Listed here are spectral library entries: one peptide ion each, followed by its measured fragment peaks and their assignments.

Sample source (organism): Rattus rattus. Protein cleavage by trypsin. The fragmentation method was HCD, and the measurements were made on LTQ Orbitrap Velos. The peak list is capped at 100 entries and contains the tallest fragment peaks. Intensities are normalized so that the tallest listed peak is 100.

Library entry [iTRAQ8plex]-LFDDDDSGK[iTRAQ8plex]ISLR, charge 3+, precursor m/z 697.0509
110.071 / 10, 112.087 / 6 "Imm-R-NH3", 128.063 / 4, 129.102 / 11, 130.068 / 4
132.068 / 4, 136.076 / 19, 139.087 / 13, 141.094 / 26, 143.101 / 24
145.103 / 26, 147.109 / 22, 149.117 / 8, 156.113 / 5, 157.097 / 12
158.093 / 12 "y1-NH3", 159.104 / 21, 161.111 / 30, 163.111 / 27, 165.118 / 9
170.100 / 7, 173.129 / 15, 175.070 / 3, 175.119 / 76 "y1", 185.055 / 4
187.124 / 3, 188.111 / 5, 188.154 / 5, 190.128 / 4, 190.151 / 4
201.124 / 11, 201.184 / 100, 203.067 / 4, 203.184 / 58, 205.190 / 31
216.139 / 5, 219.194 / 34, 221.194 / 15, 223.202 / 7, 231.062 / 9
233.165 / 13, 263.103 / 8, 271.177 / 9 "y2-NH3", 274.191 / 3, 288.203 / 9 "y2"
304.228 / 14, 305.209 / 23 "tag ion", 319.186 / 5, 346.090 / 4 "internal DDD", 347.182 / 5
358.208 / 6 "y3-NH3", 375.235 / 34 "y3", 378.131 / 4 "internal FDD", 388.285 / 6, 390.299 / 18 "a1"
418.294 / 72 "b1", 420.239 / 6, 429.087 / 9, 445.120 / 50, 451.318 / 6
461.112 / 3 "internal DDDD", 488.320 / 25 "y4", 493.151 / 3 "internal FDDD", 532.838 / 25 "y7++", 537.373 / 6 "a2"
565.363 / 9 "b2", 577.358 / 8 "internal SGK[iTRAQ8plex]", 590.351 / 13 "y8++", 647.863 / 6 "y9++", 660.036 / 3
680.388 / 13 "b3", 692.394 / 4 "internal DSGK[iTRAQ8plex]", 705.375 / 6 "y10++", 718.384 / 3, 760.466 / 26
765.973 / 4, 789.426 / 9, 790.413 / 3, 795.420 / 6 "b4", 846.484 / 5
875.489 / 10, 893.469 / 4, 910.442 / 7 "b5", 918.572 / 6, 919.557 / 3
920.586 / 4, 922.564 / 5, 963.516 / 4, 977.649 / 3 "y6", 990.516 / 5
1025.476 / 10 "b6", 1064.679 / 13 "y7", 1088.601 / 4, 1105.540 / 8, 1179.712 / 6 "y8"
1184.546 / 3, 1186.539 / 3, 1367.664 / 3, 1480.712 / 4, 1508.296 / 3
Confidence: 99%

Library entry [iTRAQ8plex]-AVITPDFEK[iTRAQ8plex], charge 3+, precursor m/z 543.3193
102.055 / 4 "Imm-E", 139.085 / 4, 141.095 / 8, 141.101 / 8, 143.101 / 6
145.102 / 9, 147.108 / 5, 153.110 / 3, 165.081 / 3, 184.148 / 3
185.092 / 16 "internal PD-CO", 187.125 / 4, 188.109 / 4, 201.184 / 27, 203.184 / 19
205.192 / 7, 213.087 / 38 "internal PD", 219.068 / 3, 219.194 / 16, 221.195 / 8
233.130 / 4, 235.107 / 4, 249.125 / 5, 270.109 / 3, 275.930 / 3
305.211 / 10 "tag ion", 315.182 / 3, 338.163 / 3, 342.177 / 3, 344.166 / 5
348.252 / 7 "a1", 375.245 / 17, 376.247 / 100 "b1", 377.437 / 2, 385.504 / 3
418.300 / 4, 434.252 / 9, 444.931 / 8, 445.118 / 6, 445.734 / 3
446.320 / 4, 447.317 / 16 "a2", 450.308 / 5, 451.315 / 22 "y1", 471.285 / 3
474.314 / 15, 475.315 / 82 "b2", 520.345 / 4, 562.355 / 5 "y2-H2O", 580.358 / 8 "y2"
588.401 / 22 "b3", 663.289 / 4, 671.435 / 7 "b4-H2O", 717.891 / 3, 727.423 / 9 "y3"
766.130 / 4, 774.066 / 3, 777.853 / 3, 782.174 / 3, 825.089 / 3
842.468 / 4, 863.360 / 5, 939.506 / 5 "y5", 1002.995 / 3, 1094.627 / 3
1200.815 / 4, 1508.146 / 5, 1515.736 / 4, 1517.559 / 6, 1539.122 / 3
1548.208 / 3
Confidence: 99%

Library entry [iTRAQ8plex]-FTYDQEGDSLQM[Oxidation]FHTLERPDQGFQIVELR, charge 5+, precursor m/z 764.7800
101.071 / 20 "Imm-Q", 102.055 / 15 "Imm-E", 133.060 / 18, 136.075 / 100 "Imm-Y", 139.087 / 8
141.093 / 9, 143.100 / 11, 145.106 / 10, 147.109 / 10, 159.104 / 7
173.128 / 10, 175.119 / 30 "y1", 201.184 / 18, 203.183 / 12, 219.195 / 15
221.195 / 7, 223.201 / 7, 226.080 / 7, 237.122 / 22, 240.095 / 6 "internal QE-H2O"
241.081 / 13, 244.092 / 19 "internal DQ", 258.107 / 8 "internal QE", 260.087 / 11 "internal GDS", 279.097 / 23 "internal YD"
288.202 / 64 "y2", 305.210 / 18 "tag ion", 335.690 / 6, 353.107 / 6, 356.107 / 10
380.142 / 10 "internal TYD", 407.158 / 6 "internal YDQ", 407.209 / 11, 413.126 / 8, 417.246 / 13 "y3"
418.294 / 37, 424.283 / 13 "a1", 445.119 / 22, 451.314 / 18, 452.277 / 93 "b1"
509.297 / 10, 516.312 / 26 "y4", 525.328 / 12 "a2", 531.375 / 25, 535.314 / 59 "b2-H2O"
553.325 / 63 "b2", 629.401 / 21 "y5", 658.302 / 6, 688.391 / 12 "a3", 698.381 / 11 "b3-H2O"
716.388 / 24 "b3", 717.409 / 8, 717.719 / 6, 729.397 / 17 "y12++", 757.456 / 14 "y6"
760.393 / 8, 760.728 / 16, 781.729 / 13, 782.385 / 12, 793.924 / 11 "y13++"
794.409 / 8, 807.464 / 7, 821.425 / 6, 831.415 / 50 "b4", 833.098 / 9
849.438 / 7, 850.452 / 26 "y14++", 854.436 / 11, 871.987 / 10, 884.795 / 6
890.148 / 9, 890.456 / 19, 892.481 / 7, 900.982 / 45 "y15++", 906.435 / 7
911.451 / 13 "y23+++", 927.471 / 6, 928.520 / 6, 959.478 / 27 "b5", 960.467 / 8 "b5 isotope"
969.512 / 44 "y16++", 999.508 / 59, 1009.821 / 6, 1043.044 / 27 "y17++", 1043.545 / 48 "y17++ isotope"
1079.532 / 7, 1084.567 / 27, 1089.606 / 35 "y9", 1112.593 / 32, 1117.067 / 8
1140.092 / 12, 1148.603 / 17, 1181.078 / 10, 1225.685 / 34, 1301.716 / 8
1382.476 / 6, 1508.182 / 9, 1515.759 / 7, 1518.783 / 6, 1524.403 / 6
Confidence: 99%

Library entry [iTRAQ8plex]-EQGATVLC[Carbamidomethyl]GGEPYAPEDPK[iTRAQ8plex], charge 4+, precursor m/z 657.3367
102.055 / 2 "Imm-E", 133.043 / 8 "Imm-C(cam)", 136.076 / 6 "Imm-Y", 145.106 / 2, 169.096 / 2 "internal AP"
199.108 / 6 "internal EP-CO", 201.184 / 2, 212.103 / 2, 218.059 / 3 "internal C[Carbamidomethyl]G", 219.194 / 4
221.195 / 2, 227.103 / 15 "internal EP", 233.129 / 22 "internal PY-CO", 244.093 / 3 "internal GGE", 261.123 / 20 "internal PY"
274.122 / 4 "internal LC[Carbamidomethyl]", 274.688 / 33 "y2++", 275.082 / 6 "internal C[Carbamidomethyl]GG", 284.128 / 1 "internal GEP", 298.138 / 2 "internal APE"
305.211 / 2 "tag ion", 310.169 / 3, 332.160 / 29 "internal PYA", 332.202 / 4 "y3++", 342.129 / 33 "internal PED"
345.688 / 3, 376.126 / 2, 387.207 / 20, 388.200 / 2, 396.212 / 11
404.123 / 19 "internal C[Carbamidomethyl]GGE", 413.169 / 5 "internal APED", 422.741 / 4, 429.090 / 4, 434.251 / 7 "b1"
436.240 / 5 "y5-H2O++", 436.741 / 34 "y5-NH3++", 443.197 / 1, 444.749 / 2, 445.120 / 41
445.248 / 88 "y5++", 451.315 / 13 "y1", 480.767 / 13 "y6++", 490.216 / 1, 502.287 / 7
504.210 / 2, 508.341 / 2, 517.208 / 7, 518.219 / 4, 541.251 / 1
547.368 / 3, 548.239 / 1, 548.368 / 100 "y2", 562.303 / 5 "b2", 565.807 / 2
573.297 / 2, 575.246 / 10, 582.297 / 3, 587.327 / 1, 610.825 / 17 "y8++"
619.331 / 6 "b3", 621.420 / 1, 630.323 / 2, 639.317 / 2, 639.828 / 2
663.392 / 14 "y3", 664.240 / 4, 671.307 / 1, 673.281 / 7 "internal PYAPED", 690.366 / 14 "b4"
694.836 / 5, 703.859 / 2 "y10++", 704.346 / 4, 732.361 / 2 "y11++", 732.892 / 1
735.277 / 12, 747.396 / 2, 773.407 / 23 "b5-H2O", 777.322 / 2, 778.310 / 1
791.415 / 21 "b5", 802.288 / 1, 812.385 / 6 "y12++", 813.374 / 2, 848.358 / 7
850.348 / 1, 868.925 / 5 "y13++", 872.475 / 9 "b6-H2O", 888.496 / 2, 889.490 / 62 "y5"
890.488 / 72 "b6", 892.481 / 4, 948.412 / 1, 960.529 / 9 "y6", 985.562 / 3 "b7-H2O"
1003.570 / 28 "b7", 1123.580 / 2 "y7", 1163.607 / 4 "b8", 1220.636 / 8 "b9", 1406.690 / 14 "b11"
Confidence: 99%